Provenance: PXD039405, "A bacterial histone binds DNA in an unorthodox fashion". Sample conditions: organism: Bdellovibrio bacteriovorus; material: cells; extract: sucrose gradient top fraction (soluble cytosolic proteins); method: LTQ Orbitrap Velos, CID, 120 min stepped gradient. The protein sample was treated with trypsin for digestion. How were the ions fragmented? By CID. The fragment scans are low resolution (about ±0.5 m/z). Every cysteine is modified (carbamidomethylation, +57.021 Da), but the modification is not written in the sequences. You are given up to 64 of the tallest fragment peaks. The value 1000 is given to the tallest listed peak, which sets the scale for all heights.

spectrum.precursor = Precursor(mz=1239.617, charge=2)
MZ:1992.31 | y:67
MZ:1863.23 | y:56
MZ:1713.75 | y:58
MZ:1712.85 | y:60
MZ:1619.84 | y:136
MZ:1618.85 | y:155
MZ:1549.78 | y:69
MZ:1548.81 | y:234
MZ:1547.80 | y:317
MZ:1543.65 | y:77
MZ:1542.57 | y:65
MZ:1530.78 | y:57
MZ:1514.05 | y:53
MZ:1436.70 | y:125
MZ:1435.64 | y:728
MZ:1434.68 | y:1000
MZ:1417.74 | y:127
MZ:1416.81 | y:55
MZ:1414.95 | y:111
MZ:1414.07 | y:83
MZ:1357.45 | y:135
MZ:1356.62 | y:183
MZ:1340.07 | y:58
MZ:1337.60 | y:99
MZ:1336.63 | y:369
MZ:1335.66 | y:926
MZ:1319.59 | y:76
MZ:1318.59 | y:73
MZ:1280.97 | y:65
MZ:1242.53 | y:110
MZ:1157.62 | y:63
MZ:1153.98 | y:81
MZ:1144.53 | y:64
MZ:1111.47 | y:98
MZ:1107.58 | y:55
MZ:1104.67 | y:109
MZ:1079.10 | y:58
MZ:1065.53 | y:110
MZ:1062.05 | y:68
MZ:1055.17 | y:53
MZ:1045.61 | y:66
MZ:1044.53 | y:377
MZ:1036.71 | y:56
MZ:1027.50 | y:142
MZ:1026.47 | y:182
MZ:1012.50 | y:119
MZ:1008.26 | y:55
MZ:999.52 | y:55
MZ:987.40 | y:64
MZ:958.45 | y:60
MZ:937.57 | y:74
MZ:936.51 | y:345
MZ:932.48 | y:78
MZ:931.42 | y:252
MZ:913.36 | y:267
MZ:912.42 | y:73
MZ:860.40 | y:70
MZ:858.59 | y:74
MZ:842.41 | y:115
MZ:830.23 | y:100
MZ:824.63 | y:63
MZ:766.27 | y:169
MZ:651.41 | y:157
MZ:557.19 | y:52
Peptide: TALAMGADEAIVVNGEGLDNFATAK (0.99)
Mods: none
Molecular formula: C106H172N28O38S
Theoretical neutral mass: 2477.2108 Da
Explained intensity: 77%
Cleavages seen: 11 of 24
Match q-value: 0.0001
Order not fixed by the main ion series: T1-A2, L3-E9, G17-L18, N20-K25
Ions assigned: y6 (651.41) | y7 (766.27) | b9-H2O (842.41) | b9 (860.40) | b10-H2O (913.36) | b10 (931.42) | b10 isotope (932.48) | y9 (936.51) | y9 isotope (937.57) | y19-H2O^2+ (958.45) | b11-H2O (1026.47) | b11-H2O isotope (1027.50) | b11 (1044.53) | b11 isotope (1045.61) | y10 (1065.53) | y23-H2O^2+ (1144.53) | y23^2+ (1153.98) | b13 (1242.53) | y13-NH3 (1318.59) | y13 (1335.66) | y13 isotope (1336.63) | b14 (1356.62) | b14 isotope (1357.45) | y14-H2O (1416.81) | y14-NH3 (1417.74) | y14 (1434.68) | y14 isotope (1435.64) | y15-NH3 (1530.78) | y15 (1547.80) | y15 isotope (1548.81) | y16 (1618.85) | y16 isotope (1619.84) | b18 (1712.85) | b18 isotope (1713.75)